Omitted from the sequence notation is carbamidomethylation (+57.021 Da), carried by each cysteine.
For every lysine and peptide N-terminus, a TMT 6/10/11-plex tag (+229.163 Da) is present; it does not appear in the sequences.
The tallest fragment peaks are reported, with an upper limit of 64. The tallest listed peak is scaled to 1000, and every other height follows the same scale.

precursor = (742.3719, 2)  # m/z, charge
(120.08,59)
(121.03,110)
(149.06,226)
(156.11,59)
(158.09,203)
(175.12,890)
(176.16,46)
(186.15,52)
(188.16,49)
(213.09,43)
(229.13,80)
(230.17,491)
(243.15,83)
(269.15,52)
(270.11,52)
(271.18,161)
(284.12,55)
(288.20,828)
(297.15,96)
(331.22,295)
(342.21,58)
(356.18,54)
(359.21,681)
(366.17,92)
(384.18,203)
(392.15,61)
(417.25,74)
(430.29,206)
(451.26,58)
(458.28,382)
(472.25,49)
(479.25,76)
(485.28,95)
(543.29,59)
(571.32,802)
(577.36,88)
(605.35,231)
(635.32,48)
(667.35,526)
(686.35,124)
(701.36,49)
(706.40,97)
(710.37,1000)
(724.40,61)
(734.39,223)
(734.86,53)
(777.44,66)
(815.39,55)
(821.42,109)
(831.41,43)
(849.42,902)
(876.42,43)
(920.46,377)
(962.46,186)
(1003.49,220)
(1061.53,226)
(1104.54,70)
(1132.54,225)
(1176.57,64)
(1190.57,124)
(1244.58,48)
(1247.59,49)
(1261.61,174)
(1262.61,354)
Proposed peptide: EVFEDAM(+15.99)EIR
Confidence in the match: 0.99
Formula: C61[13C]4H103N14[15N]O22S
Precursor mass error: +4.4 ppm
Protein: Nucleolin (Ncl, P09405)
Location: 413-422
Observed mass: 1482.729 Da
Order not shown by the fragments: none
Peak annotations:
120.08 → imm F
158.09 → y1-17
175.12 → y1
230.17 → tag ion
271.18 → y2-17
288.20 → y2
331.22 → a1
359.21 → b1
392.15 → internal FED
417.25 → y3
430.29 → a2
458.28 → b2
571.32 → y5-64
577.36 → a3
605.35 → b3
635.32 → y5
686.35 → y6-64
706.40 → a4
710.37 → precursor-64^2
734.39 → b4
815.39 → y7-64
821.42 → a5
831.41 → b5-18
849.42 → b5
920.46 → b6
962.46 → y8-64
1003.49 → b7-64
1061.53 → y9-64
1132.54 → b8-64

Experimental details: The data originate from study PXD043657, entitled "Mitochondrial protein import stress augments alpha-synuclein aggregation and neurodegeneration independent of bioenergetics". Organism: Mus musculus. Mouse model of Parkinson disease expressing A53T alpha-synuclein was compared with the same model carrying a mild mitochondrial protein import clogger (Ant1 mutant). Detergent-insoluble fractions of spinal cord were analysed by TMT proteomics to find co-aggregating mitochondrial proteins. Sample conditions: material: spinal cord, Triton X-100 insoluble fraction; extract: 0.5% Triton X-100 insoluble fraction. Protein digestion was performed with trypsin. These spectra were measured on Orbitrap Fusion Lumos.